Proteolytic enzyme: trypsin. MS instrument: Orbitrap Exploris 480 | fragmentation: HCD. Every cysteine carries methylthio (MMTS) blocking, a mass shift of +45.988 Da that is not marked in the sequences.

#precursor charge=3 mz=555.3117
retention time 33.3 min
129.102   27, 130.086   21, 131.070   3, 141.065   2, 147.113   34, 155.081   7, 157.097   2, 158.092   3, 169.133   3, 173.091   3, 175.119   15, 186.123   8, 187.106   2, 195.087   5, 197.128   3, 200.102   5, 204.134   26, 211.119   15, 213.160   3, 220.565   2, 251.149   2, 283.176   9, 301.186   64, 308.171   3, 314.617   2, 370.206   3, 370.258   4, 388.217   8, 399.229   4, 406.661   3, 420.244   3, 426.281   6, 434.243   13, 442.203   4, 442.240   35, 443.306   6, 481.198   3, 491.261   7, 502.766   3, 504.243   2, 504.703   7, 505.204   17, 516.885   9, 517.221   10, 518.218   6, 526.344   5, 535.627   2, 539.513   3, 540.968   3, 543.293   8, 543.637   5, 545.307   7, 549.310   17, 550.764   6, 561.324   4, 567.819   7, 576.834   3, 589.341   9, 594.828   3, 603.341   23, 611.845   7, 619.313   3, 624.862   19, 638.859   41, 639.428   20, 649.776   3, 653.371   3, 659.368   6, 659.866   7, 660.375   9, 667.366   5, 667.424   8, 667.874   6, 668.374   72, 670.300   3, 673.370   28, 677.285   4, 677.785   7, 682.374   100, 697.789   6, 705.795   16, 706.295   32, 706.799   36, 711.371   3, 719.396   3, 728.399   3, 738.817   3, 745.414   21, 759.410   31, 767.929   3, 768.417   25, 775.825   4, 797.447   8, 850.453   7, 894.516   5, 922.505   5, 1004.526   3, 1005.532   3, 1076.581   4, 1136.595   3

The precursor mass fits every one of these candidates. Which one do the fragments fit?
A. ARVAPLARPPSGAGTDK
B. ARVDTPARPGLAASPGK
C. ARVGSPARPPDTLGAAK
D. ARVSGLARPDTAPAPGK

Choice B (ARVDTPARPGLAASPGK). How many b and y ions match? 2 for A, 17 for B, 3 for C and 5 for D.

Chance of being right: 99%
Annotation: 147.113 (y1 +K), 204.134 (y2 +G), 301.186 (y3 +P), 388.217 (y4 +S), 797.447 (y9), 399.229 (y9^2), 561.324 (y12^2 +PAR), 611.845 (y13^2 +T), 442.240 (b4), 543.293 (b5 +T), 711.371 (b7 +PA), 434.243 (b8^2 +R), 567.819 (b11^2 +PGL), 603.341 (b12^2 +A), 638.859 (b13^2 +A), 682.374 (b14^2 +S), 759.410 (b16^2 +PG), 129.102 (y1-H2O), 130.086 (y1-NH3), 186.123 (y2-H2O), 187.106 (y2-NH3), 283.176 (y3-H2O), 370.206 (y4-H2O), 211.119 (b2-NH3), 850.453 (b8-NH3), 1004.526 (b10-NH3), 502.766 (b10-NH3^2), 594.828 (b12-NH3^2), 673.370 (b14-H2O^2), 549.310 (parent-H2O^3), 155.081 (internal PG), 1005.532 (b10-NH3+i)